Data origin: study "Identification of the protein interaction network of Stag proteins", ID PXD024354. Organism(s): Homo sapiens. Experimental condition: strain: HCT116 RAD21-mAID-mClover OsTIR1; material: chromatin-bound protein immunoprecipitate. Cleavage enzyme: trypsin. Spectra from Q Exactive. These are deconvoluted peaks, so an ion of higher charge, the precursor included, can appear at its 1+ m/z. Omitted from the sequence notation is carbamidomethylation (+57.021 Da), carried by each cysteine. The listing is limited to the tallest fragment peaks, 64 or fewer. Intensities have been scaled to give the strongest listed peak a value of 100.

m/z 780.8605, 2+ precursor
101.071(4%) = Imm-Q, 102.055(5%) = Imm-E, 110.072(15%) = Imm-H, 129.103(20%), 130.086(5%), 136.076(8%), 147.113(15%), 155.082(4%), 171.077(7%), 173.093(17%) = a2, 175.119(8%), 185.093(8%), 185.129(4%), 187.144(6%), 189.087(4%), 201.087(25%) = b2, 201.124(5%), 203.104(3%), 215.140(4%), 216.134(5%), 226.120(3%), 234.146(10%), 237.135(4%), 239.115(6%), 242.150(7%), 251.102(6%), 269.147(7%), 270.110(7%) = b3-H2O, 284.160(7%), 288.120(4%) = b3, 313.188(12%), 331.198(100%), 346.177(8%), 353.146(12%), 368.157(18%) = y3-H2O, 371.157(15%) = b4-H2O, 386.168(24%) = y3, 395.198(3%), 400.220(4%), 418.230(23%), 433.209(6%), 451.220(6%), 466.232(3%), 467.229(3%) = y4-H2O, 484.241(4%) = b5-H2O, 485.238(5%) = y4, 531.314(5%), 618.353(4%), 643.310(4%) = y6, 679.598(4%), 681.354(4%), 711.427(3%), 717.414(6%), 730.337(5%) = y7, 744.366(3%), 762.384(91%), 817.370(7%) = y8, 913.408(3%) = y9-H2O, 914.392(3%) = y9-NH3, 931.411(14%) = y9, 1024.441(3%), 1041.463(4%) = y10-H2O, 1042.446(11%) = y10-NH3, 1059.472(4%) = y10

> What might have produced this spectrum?
AESTLQNSSSAVHTE, probability 99%

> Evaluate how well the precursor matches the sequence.
With a calculated m/z of 780.8604, the error comes to +0.1 ppm.

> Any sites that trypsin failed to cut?
Missed cleavages: none.